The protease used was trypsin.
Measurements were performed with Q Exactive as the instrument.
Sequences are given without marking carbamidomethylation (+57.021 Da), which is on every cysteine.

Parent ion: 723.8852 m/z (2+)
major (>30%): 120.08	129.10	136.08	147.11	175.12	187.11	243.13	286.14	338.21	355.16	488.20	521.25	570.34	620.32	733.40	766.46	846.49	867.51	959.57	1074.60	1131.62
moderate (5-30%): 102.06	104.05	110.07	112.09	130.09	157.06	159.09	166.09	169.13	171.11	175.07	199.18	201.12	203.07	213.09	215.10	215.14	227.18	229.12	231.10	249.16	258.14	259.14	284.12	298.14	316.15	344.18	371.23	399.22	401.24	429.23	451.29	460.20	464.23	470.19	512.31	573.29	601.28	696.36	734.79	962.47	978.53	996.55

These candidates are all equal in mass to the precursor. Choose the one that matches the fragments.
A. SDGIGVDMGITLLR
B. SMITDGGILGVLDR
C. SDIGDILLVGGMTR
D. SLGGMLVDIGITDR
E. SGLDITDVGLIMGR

Option C. Per candidate, the matched b and y ions number 3 for A, 1 for B, 13 for C, 3 for D and 3 for E.

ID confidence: almost certain
What each peak is:
  104.05 M immonium
  112.09 R-NH3 immonium
  171.11 internal IG
  175.07 a2
  175.12 y1
  199.18 internal IL-CO
  201.12 internal DI-CO
  203.07 b2
  227.18 internal IL
  229.12 internal DI
  259.14 y2-NH3
  286.14 internal DIG
  298.14 b3-H2O
  316.15 b3
  355.16 b4-H2O
  399.22 internal IGDI
  460.20 a5
  464.23 y4
  470.19 b5-H2O
  488.20 b5
  521.25 y5
  573.29 a6
  601.28 b6
  620.32 y6
  696.36 b7-H2O
  733.40 y7
  846.49 y8
  959.57 y9
  1074.60 y10
  1131.62 y11